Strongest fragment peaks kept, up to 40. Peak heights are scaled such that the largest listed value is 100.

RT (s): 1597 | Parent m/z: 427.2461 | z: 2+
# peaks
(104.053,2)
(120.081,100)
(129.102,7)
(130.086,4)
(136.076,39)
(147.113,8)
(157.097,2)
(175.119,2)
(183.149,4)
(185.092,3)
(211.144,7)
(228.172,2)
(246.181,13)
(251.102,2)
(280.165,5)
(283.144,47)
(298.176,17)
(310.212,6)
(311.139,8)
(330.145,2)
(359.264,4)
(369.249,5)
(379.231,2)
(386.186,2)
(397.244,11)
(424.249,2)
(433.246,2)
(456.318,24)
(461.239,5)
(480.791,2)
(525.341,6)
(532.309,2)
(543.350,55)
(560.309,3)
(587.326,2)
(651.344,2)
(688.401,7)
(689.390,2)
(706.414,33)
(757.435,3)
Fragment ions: y1 +K = 147.113, y2 +V = 246.181, y3 +L = 359.264, y4 +P = 456.318, y5 +S = 543.350, y6 +Y = 706.414, b2 +FY = 311.139, y1-H2O = 129.102, y1-NH3 = 130.086, y2-H2O = 228.172, y5-H2O = 525.341, y6-H2O = 688.401, y6-NH3 = 689.390, a2 = 283.144, internal SP-CO = 157.097, internal PL-CO = 183.149, internal SP = 185.092, internal PL = 211.144, internal YS = 251.102, internal SPL-H2O = 280.165, internal SPL = 298.176, internal PLV = 310.212, internal SPLV = 397.244, internal YSPL = 461.239, immonium F = 120.081, immonium Y = 136.076
Suggested sequence: FYSPLVK, very high, 99%
Bonds covered: 6 of 6; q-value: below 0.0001; Source protein: Dihydrolipoamide acetyltransferase component of pyruvate dehydrogenase complex (Celly_0487, F0R9Z3); Location: 132-138; Protein's organism: Cellulophaga lytica; Measured neutral mass: 852.478 Da; Order taken from the database: none

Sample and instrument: Organisms in this study: Cellulophaga lytica and Pseudosulfitobacter pseudonitzschiae. Proteolysis: trypsin. The instrument was Orbitrap Exploris 480, and the fragmentation method was HCD.